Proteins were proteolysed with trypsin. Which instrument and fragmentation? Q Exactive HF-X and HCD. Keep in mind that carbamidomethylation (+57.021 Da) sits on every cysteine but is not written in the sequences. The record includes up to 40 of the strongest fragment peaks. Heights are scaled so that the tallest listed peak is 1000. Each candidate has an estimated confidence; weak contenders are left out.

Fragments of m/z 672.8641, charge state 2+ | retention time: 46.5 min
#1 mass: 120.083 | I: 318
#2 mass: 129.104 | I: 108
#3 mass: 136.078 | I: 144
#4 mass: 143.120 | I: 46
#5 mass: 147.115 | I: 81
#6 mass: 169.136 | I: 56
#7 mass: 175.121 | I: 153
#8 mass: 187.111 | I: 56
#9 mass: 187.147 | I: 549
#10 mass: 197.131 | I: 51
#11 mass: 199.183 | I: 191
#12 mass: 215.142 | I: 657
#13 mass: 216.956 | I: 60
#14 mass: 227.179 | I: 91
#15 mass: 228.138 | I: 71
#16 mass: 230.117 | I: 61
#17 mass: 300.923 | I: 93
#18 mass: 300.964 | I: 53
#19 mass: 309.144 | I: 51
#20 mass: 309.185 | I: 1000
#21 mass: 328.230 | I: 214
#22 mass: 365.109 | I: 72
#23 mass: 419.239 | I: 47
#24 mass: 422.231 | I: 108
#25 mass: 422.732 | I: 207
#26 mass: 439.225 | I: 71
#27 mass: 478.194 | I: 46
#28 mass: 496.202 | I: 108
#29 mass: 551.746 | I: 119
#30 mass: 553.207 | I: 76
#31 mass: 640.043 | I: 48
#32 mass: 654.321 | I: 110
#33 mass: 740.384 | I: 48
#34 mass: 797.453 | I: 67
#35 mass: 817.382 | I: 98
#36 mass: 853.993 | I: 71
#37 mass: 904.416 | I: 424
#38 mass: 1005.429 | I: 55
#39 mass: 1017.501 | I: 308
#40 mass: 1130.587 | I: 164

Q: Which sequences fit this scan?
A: TLIISYSQYEK
Confidence: near certain, 99%
Alternative assignments: none

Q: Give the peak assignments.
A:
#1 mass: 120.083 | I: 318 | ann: ?
#2 mass: 129.104 | I: 108 | ann: y1-H2O
#3 mass: 136.078 | I: 144 | ann: Imm-Y
#4 mass: 143.120 | I: 46 | ann: ?
#5 mass: 147.115 | I: 81 | ann: y1
#6 mass: 169.136 | I: 56 | ann: ?
#7 mass: 175.121 | I: 153 | ann: ?
#8 mass: 187.111 | I: 56 | ann: ?
#9 mass: 187.147 | I: 549 | ann: a2
#10 mass: 197.131 | I: 51 | ann: b2-H2O
#11 mass: 199.183 | I: 191 | ann: internal-LI-CO
#12 mass: 215.142 | I: 657 | ann: b2
#13 mass: 216.956 | I: 60 | ann: ?
#14 mass: 227.179 | I: 91 | ann: internal-LI
#15 mass: 228.138 | I: 71 | ann: ?
#16 mass: 230.117 | I: 61 | ann: ?
#17 mass: 300.923 | I: 93 | ann: ?
#18 mass: 300.964 | I: 53 | ann: ?
#19 mass: 309.144 | I: 51 | ann: ?
#20 mass: 309.185 | I: 1000 | ann: ?
#21 mass: 328.230 | I: 214 | ann: b3
#22 mass: 365.109 | I: 72 | ann: ?
#23 mass: 419.239 | I: 47 | ann: ?
#24 mass: 422.231 | I: 108 | ann: ?
#25 mass: 422.732 | I: 207 | ann: ?
#26 mass: 439.225 | I: 71 | ann: y3
#27 mass: 478.194 | I: 46 | ann: ?
#28 mass: 496.202 | I: 108 | ann: ?
#29 mass: 551.746 | I: 119 | ann: ?
#30 mass: 553.207 | I: 76 | ann: ?
#31 mass: 640.043 | I: 48 | ann: ?
#32 mass: 654.321 | I: 110 | ann: y5
#33 mass: 740.384 | I: 48 | ann: ?
#34 mass: 797.453 | I: 67 | ann: ?
#35 mass: 817.382 | I: 98 | ann: y6
#36 mass: 853.993 | I: 71 | ann: ?
#37 mass: 904.416 | I: 424 | ann: y7
#38 mass: 1005.429 | I: 55 | ann: ?
#39 mass: 1017.501 | I: 308 | ann: y8
#40 mass: 1130.587 | I: 164 | ann: y9

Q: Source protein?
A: EAL domain-containing protein (RAK27_11105, A0AAW9KAH5, Carnobacterium maltaromaticum), residues 541 to 551.